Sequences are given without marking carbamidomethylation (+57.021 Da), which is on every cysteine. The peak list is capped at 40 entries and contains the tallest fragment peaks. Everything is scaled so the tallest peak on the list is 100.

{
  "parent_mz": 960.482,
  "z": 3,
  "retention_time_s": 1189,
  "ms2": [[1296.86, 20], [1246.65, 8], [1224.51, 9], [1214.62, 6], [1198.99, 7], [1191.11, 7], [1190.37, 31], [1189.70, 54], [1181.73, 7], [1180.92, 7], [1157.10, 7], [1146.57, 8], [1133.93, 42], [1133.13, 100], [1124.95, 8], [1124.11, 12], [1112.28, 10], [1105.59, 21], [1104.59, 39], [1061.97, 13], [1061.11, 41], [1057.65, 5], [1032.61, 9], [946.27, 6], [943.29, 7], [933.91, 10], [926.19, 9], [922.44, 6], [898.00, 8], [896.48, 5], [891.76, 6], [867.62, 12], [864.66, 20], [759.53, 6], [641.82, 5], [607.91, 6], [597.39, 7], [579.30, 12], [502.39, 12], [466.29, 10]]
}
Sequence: STVTLIGSGQMASALTFPLYEN(deam)GHEVR [0.80]
Neutral mass: 2878.424 Da
Annotation:
mz,ion
1214.62,y10+
607.91,y10++
867.62,y15++
1032.61,y18++ +QMA
1061.11,y19++ +G
1104.59,y20++ +S
1133.13,y21++ +G
1189.70,y22++ +I
1296.86,y24++ +TL
898.00,y25+++ +V
502.39,b5+
759.53,b8+ +IGS
1146.57,b12+
579.30,y5-H2O+
1124.11,y21-H2O++
1057.65,b11-H2O+

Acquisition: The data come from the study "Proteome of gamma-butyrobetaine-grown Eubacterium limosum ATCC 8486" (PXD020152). The sample analysed here came from Eubacterium limosum. The proteins underwent trypsin digestion. Instrument = Orbitrap Fusion. Fragment tolerance: 0.5 m/z.